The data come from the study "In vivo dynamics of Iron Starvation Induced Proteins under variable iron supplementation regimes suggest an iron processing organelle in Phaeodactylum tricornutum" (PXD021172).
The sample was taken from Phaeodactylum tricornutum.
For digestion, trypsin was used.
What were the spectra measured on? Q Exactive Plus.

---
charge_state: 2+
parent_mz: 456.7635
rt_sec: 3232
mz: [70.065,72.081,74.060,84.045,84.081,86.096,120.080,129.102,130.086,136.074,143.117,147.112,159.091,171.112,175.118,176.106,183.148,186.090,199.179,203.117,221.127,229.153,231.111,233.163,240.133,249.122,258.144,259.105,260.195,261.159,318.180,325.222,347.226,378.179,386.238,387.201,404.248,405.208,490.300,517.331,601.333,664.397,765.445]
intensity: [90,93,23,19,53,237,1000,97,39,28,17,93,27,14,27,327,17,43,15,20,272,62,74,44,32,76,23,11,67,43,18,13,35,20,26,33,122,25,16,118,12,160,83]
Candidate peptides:
* FTFLGSLK (high, 99%)
Modified residues: none
Molecular formula: C45H69N9O11
Mass error: +0.9 ppm
Intensity explained: 77%
Bond coverage: 7 of 7
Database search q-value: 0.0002
Protein match: SEC7 domain-containing protein (PTTT1_LOCUS9206, A0A8J9T0E8)
Species: Phaeodactylum tricornutum
What each peak is: T immonium 74.060; K-NH3 immonium 84.081; L/I immonium 86.096; F immonium 120.080; y1-H2O 129.102; y1-NH3 130.086; int. LG-CO 143.117; y1 147.112; int. LG 171.112; a2 221.127; b2-H2O 231.111; int. FL-CO 233.163; int. LGS-H2O 240.133; b2 249.122; int. LGS 258.144; y2 260.195; int. FL 261.159; int. FLG 318.180; y3 347.226; b3-H2O 378.179; y4-H2O 386.238; y4 404.248; int. FLGS 405.208; y5 517.331; y6 664.397; y7 765.445